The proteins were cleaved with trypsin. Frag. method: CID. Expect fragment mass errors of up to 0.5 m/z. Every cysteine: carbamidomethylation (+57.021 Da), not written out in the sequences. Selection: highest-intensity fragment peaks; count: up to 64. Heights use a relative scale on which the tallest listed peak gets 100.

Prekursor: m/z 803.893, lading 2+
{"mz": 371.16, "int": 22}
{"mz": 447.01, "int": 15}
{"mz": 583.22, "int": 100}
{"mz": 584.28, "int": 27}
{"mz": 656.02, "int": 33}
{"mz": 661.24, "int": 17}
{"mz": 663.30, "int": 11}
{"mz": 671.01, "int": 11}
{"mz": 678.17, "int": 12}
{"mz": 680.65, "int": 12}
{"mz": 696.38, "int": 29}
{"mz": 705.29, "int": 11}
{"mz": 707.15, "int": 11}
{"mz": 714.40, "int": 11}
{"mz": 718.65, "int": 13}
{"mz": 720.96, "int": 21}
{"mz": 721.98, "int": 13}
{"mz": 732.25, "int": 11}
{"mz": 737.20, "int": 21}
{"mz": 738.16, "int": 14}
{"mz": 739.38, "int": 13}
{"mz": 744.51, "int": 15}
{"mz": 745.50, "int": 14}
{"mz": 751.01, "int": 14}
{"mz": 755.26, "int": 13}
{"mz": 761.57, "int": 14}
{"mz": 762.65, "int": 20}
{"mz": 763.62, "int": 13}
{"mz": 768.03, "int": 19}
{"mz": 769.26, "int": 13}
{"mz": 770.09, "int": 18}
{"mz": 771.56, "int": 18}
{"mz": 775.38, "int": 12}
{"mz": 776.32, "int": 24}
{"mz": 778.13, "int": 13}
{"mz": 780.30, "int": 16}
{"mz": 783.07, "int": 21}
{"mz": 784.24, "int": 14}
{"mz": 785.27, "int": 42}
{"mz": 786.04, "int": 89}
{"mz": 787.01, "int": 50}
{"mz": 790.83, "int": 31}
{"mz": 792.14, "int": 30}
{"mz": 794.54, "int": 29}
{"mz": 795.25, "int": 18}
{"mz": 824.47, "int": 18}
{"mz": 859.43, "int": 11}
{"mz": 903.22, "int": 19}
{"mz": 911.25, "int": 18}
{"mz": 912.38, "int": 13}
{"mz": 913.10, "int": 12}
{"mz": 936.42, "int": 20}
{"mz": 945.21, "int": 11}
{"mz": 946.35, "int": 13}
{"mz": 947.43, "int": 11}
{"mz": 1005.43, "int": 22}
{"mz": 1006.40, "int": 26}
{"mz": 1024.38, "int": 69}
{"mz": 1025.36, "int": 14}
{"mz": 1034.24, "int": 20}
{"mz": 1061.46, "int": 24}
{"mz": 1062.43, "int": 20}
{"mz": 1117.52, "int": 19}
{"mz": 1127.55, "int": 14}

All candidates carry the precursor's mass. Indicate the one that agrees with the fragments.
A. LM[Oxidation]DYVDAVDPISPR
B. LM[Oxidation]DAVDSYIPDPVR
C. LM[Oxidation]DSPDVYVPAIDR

B
Matches (b and y ions) = 2 for A, 10 for B and 0 for C.

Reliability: confident
What each peak is: y3 = 371.16, b4 = 447.01, y5 = 583.22, y5 13C = 584.28, b6 = 661.24, y6 = 696.38, y7 = 859.43, b8 = 911.25, b8 13C = 912.38, y8 = 946.35, b9-H2O = 1006.40, b9 = 1024.38, b9 13C = 1025.36, y9 = 1061.46, y9 13C = 1062.43